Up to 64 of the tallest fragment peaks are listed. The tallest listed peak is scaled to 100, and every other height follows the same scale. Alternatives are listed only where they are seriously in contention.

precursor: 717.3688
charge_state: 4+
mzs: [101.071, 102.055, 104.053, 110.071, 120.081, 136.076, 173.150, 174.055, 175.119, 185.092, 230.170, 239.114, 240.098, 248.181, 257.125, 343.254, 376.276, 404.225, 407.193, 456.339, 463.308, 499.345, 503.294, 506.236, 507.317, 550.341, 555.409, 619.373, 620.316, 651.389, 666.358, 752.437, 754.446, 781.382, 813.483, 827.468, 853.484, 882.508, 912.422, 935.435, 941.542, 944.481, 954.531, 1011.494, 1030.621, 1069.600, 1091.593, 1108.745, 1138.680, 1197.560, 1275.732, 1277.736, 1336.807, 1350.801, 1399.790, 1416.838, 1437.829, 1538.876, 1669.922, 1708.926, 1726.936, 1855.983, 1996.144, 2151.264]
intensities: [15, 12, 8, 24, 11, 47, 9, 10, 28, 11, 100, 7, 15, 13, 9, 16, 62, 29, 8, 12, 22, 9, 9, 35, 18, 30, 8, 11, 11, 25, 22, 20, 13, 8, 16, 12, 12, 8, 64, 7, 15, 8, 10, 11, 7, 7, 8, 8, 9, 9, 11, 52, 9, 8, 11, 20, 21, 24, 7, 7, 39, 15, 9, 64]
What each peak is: a1 (102.055) | M immonium (104.053) | Y immonium (136.076) | y1 (175.119) | whole tag (230.170) | PPPD internal (407.193) | b4 (506.236) | y5 (666.358) | y6 (781.382) | b8 (912.422) | b9 (1011.494) | b11 (1197.560) | y9 (1350.801) | y10 (1437.829) | y11 (1538.876) | y12 (1669.922) | y13-H2O (1708.926) | y13 (1726.936) | y14 (1855.983)
Peptide: [Acetyl]-SYGRPPPDVEGMTSLK[TMT6plex]VDNLTYR
Estimated confidence: 0.99
Modifications: acetylation on the N-terminus and a TMT 6/10/11-plex tag on K16 | Monoisotopic mass: 2865.4534 Da | Bonds covered: 11 of 22 | From protein: Serine/arginine-rich splicing factor 2 (SRSF2, Q01130) | Location: 2-24 | Stretches of unproven order: S1-R4, P5-D8, L15-V17, N19-Y22

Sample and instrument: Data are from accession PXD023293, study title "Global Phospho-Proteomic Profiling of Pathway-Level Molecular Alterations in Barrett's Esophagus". The sample was obtained from Homo sapiens. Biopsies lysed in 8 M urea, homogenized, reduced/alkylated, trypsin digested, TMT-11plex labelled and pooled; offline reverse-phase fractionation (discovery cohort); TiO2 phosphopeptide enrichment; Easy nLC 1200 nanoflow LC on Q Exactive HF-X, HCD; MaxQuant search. Sample conditions: material: esophageal biopsy; multiplexed: Barrett's esophagus, paired adjacent normal and non-Barrett's control biopsies. For digestion, trypsin was used. For these measurements the instrument was Q Exactive HF-X. Processing: isotope clusters collapsed and converted to charge 1; other peaks left as measured.